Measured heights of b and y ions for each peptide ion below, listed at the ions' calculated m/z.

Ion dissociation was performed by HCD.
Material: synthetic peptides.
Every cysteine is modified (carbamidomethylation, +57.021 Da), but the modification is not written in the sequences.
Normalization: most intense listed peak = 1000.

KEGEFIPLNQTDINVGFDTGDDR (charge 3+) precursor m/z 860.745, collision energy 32
- 175.119: 228 = y1
- 258.145: 59 = b2
- 290.146: 333 = y2
- 444.209: 62 = b4
- 462.194: 54 = y4
- 563.242: 350 = y5
- 591.277: 128 = b5
- 678.269: 180 = y6
- 704.361: 750 = b6
- 801.414: 46 = b7
- 825.337: 142 = y7
- 882.359: 1000 = y8
- 914.498: 127 = b8
- 938.937: 39 = y17++
- 981.427: 257 = y9
- 1028.541: 65 = b9
- 1095.470: 401 = y10
- 1208.554: 119 = y11
- 1323.581: 104 = y12
- 1372.674: 87 = b12
- 1424.629: 58 = y13

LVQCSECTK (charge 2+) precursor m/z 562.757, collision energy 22
- 213.160: 449 = b2
- 341.218: 164 = b3
- 408.191: 61 = y3
- 456.681: 1000 = y7++
- 501.249: 61 = b4
- 506.215: 161 = y8++
- 537.234: 106 = y4
- 624.266: 141 = y5
- 784.296: 379 = y6
- 912.355: 737 = y7
- 1011.423: 71 = y8

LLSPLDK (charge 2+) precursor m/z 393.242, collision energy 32
- 147.113: 277 = y1
- 227.175: 423 = b2
- 262.140: 551 = y2
- 280.158: 220 = y5++
- 375.224: 248 = y3
- 472.277: 762 = y4
- 559.309: 1000 = y5
- 672.393: 385 = y6

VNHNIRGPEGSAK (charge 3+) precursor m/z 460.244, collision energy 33
- 147.113: 365 = y1
- 214.119: 97 = b2
- 218.150: 125 = y2
- 305.182: 56 = y3
- 351.178: 99 = b3
- 362.203: 130 = y4
- 367.706: 35 = b6++
- 396.217: 25 = b7++
- 401.214: 58 = y8++
- 457.756: 168 = y9++
- 465.220: 51 = b4
- 509.265: 70 = b9++
- 514.778: 556 = y10++
- 537.776: 93 = b10++
- 581.292: 142 = b11++
- 583.307: 1000 = y11++
- 588.299: 97 = y6
- 616.810: 48 = b12++
- 640.329: 668 = y12++
- 645.320: 126 = y7
- 801.421: 21 = y8
- 914.505: 69 = y9
- 1028.548: 152 = y10

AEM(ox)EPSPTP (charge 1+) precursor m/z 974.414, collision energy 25
- 314.171: 137 = y3
- 477.165: 219 = b4
- 498.256: 1000 = y5
- 574.218: 111 = b5
- 661.250: 377 = b6
- 859.350: 968 = b8

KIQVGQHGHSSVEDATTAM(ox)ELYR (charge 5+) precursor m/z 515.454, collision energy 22
- 175.119: 129 = y1
- 338.182: 417 = y2
- 364.176: 622 = y5++
- 387.204: 109 = b11+++
- 399.694: 365 = y6++
- 420.227: 68 = b12+++
- 450.218: 166 = y7++
- 451.266: 423 = y3
- 463.241: 199 = b13+++
- 500.742: 51 = y8++
- 501.583: 525 = b14+++
- 525.262: 394 = b15+++
- 536.786: 38 = b10++
- 558.945: 254 = b16+++
- 580.302: 1000 = b11++
- 580.309: 1000 = y4
- 592.627: 47 = b17+++
- 629.836: 101 = b12++
- 694.357: 143 = b13++
- 708.332: 73 = b20+++
- 727.344: 840 = y5
- 751.871: 297 = b14++
- 787.390: 305 = b15++
- 798.381: 195 = y6
- 837.913: 85 = b16++
- 899.429: 75 = y7
- 923.956: 40 = b18++

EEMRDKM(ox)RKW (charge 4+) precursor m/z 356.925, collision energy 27
- 205.097: 102 = y1
- 345.855: 736 = y7+++
- 382.715: 230 = y5++
- 389.536: 1000 = y8+++
- 407.534: 539 = b9+++
- 432.550: 349 = y9+++
- 440.229: 115 = y6++

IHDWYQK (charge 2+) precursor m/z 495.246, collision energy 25
- 147.113: 79 = y1
- 251.150: 290 = b2
- 275.171: 25 = y2
- 366.177: 69 = b3
- 422.193: 5 = b6++
- 438.235: 33 = y3
- 438.704: 1000 = y6++
- 552.257: 29 = b4
- 624.314: 90 = y4
- 715.320: 68 = b5
- 739.341: 542 = y5
- 843.378: 72 = b6
- 876.400: 90 = y6

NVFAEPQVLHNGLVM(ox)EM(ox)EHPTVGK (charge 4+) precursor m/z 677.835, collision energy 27
- 147.113: 38 = y1
- 204.134: 84 = y2
- 214.119: 454 = b2
- 303.203: 20 = y3
- 361.187: 164 = b3
- 404.250: 18 = y4
- 432.224: 32 = b4
- 457.724: 17 = y8++
- 501.303: 128 = y5
- 595.763: 58 = y10++
- 638.362: 42 = y6
- 641.654: 19 = y17+++
- 716.691: 1000 = y19+++
- 730.350: 32 = y13++
- 759.705: 142 = y20+++
- 767.405: 41 = y7
- 783.384: 281 = y21+++
- 787.371: 54 = y14++
- 832.407: 792 = y22+++
- 855.901: 87 = y15++
- 865.430: 24 = y23+++
- 912.443: 108 = y16++
- 914.440: 24 = y8
- 961.977: 61 = y17++
- 1026.006: 26 = y18++
- 1074.532: 340 = y19++
- 1139.054: 31 = y20++
- 1174.572: 28 = y21++
- 1190.518: 32 = y10

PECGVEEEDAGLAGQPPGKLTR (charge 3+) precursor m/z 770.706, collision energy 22
- 175.119: 22 = y1
- 227.103: 416 = b2
- 384.740: 740 = y7++
- 387.133: 223 = b3
- 389.251: 25 = y3
- 444.155: 34 = b4
- 477.280: 161 = y9++
- 512.799: 153 = y10++
- 543.223: 274 = b5
- 569.341: 41 = y11++
- 597.851: 65 = y12++
- 633.370: 130 = y13++
- 671.420: 97 = y6
- 672.266: 123 = b6
- 690.883: 42 = y14++
- 755.405: 128 = y15++
- 768.473: 1000 = y7
- 801.308: 84 = b7
- 819.926: 195 = y16++
- 884.447: 465 = y17++
- 896.531: 45 = y8
- 930.351: 50 = b8
- 933.981: 52 = y18++
- 953.553: 187 = y9
- 962.492: 266 = y19++
- 1024.590: 97 = y10
- 1042.507: 506 = y20++
- 1045.378: 56 = b9
- 1107.029: 106 = y21++
- 1116.415: 46 = b10
- 1173.436: 220 = b11
- 1286.521: 98 = b12
- 1357.558: 33 = b13
- 1542.638: 52 = b15

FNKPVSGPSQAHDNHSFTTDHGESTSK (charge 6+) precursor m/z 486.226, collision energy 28
- 147.113: 401 = y1
- 234.145: 192 = y2
- 262.119: 409 = b2
- 293.671: 82 = b5++
- 335.193: 44 = y3
- 365.698: 93 = b7++
- 373.177: 578 = y7++
- 390.214: 175 = b3
- 422.225: 378 = y4
- 430.691: 134 = y8++
- 455.890: 55 = b13+++
- 478.548: 158 = y13+++
- 481.215: 318 = y9++
- 487.266: 843 = b4
- 516.562: 460 = y14+++
- 531.739: 1000 = y10++
- 539.590: 91 = b15+++
- 551.267: 263 = y5
- 554.905: 171 = y15+++
- 568.601: 59 = b16+++
- 586.335: 131 = b5
- 600.591: 522 = y16+++
- 605.273: 615 = y11++
- 608.289: 778 = y6
- 624.270: 758 = y17+++
- 648.789: 634 = y12++
- 666.956: 217 = y18+++
- 695.967: 844 = y19+++
- 717.318: 137 = y13++
- 728.318: 507 = y20+++
- 740.352: 105 = b14++
- 745.348: 180 = y7
- 747.325: 317 = y21+++
- 774.340: 114 = y14++
- 776.336: 781 = y22+++
- 809.358: 192 = y23+++
- 831.853: 79 = y15++
- 860.374: 124 = y8
- 900.383: 86 = y16++
- 961.422: 91 = y9
- 1062.470: 85 = y10
- 1209.538: 73 = y11

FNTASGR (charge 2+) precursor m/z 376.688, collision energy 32
- 175.119: 933 = y1
- 262.119: 222 = b2
- 319.172: 504 = y3
- 390.210: 410 = y4
- 491.257: 1000 = y5
- 605.300: 525 = y6

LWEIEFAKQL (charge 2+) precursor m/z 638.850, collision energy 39
- 132.102: 81 = y1
- 260.160: 222 = y2
- 300.171: 1000 = b2
- 388.255: 422 = y3
- 429.213: 373 = b3
- 459.293: 160 = y4
- 542.297: 20 = b4
- 606.361: 135 = y5
- 671.340: 11 = b5
- 735.404: 113 = y6
- 818.408: 9 = b6
- 848.488: 47 = y7
- 977.530: 42 = y8

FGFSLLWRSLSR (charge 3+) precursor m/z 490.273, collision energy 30
- 175.119: 27 = y1
- 205.097: 96 = b2
- 262.151: 3 = y2
- 309.688: 3 = y5++
- 375.235: 3 = y3
- 402.727: 32 = y6++
- 459.269: 65 = y7++
- 462.267: 17 = y4
- 515.811: 97 = y8++
- 559.327: 394 = y9++
- 632.862: 467 = y10++
- 661.372: 1000 = y11++